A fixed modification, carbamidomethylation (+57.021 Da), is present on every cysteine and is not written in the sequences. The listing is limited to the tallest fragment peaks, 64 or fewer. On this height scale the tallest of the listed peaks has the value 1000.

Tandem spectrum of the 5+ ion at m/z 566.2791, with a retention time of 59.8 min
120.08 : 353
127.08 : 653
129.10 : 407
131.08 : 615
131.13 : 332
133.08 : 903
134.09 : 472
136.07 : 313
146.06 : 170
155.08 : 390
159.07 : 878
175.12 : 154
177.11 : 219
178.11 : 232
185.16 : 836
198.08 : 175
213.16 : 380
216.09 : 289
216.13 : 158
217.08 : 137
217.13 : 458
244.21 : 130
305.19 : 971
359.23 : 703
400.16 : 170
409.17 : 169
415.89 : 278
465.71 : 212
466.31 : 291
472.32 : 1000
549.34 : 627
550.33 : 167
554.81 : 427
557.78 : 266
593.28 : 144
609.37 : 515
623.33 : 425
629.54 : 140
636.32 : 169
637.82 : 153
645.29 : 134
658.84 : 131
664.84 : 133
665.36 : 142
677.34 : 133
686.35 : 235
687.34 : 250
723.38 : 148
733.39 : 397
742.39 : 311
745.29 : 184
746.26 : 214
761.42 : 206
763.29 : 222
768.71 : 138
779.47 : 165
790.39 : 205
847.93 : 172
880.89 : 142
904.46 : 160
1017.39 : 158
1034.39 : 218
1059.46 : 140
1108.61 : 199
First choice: TGGPFGTM[Oxidation]RFDAEQAHGANSGIHIALR
Match confidence: 90%
Mods: oxidation on M8 | Chemical formula: C121H187N39O38S | Precursor mass error: -1.0 ppm | Explained intensity: 37% | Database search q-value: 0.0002 | Source protein: L-ascorbate peroxidase 1, cytosolic (APX1, Q05431) | Residues: 53-79 | Protein's organism: Arabidopsis thaliana | Precursor neutral mass: 2826.359 Da | Residues the ladder does not order: T1-G2, P4-R9, F10-A15, G17-S20, G21-I22, A25-L26
Interpreted peaks: 472.32 -> y4, 305.19 -> y5++, 159.07 -> b2, 359.23 -> y3, 131.08 -> a2, 609.37 -> y5, 554.81 -> y11++, 623.33 -> y12++, 120.08 -> imm F, 216.09 -> b3, 415.89 -> y12+++, 1108.61 -> y11, 198.08 -> b3-H2O, 636.32 -> y18+++, 779.47 -> y7, 175.12 -> y1

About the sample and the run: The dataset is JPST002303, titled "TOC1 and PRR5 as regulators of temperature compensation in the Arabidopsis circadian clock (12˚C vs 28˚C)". The sample was prepared from Arabidopsis thaliana. Peptides were generated by digestion with trypsin. Acquisition: HCD on Orbitrap Exploris 480.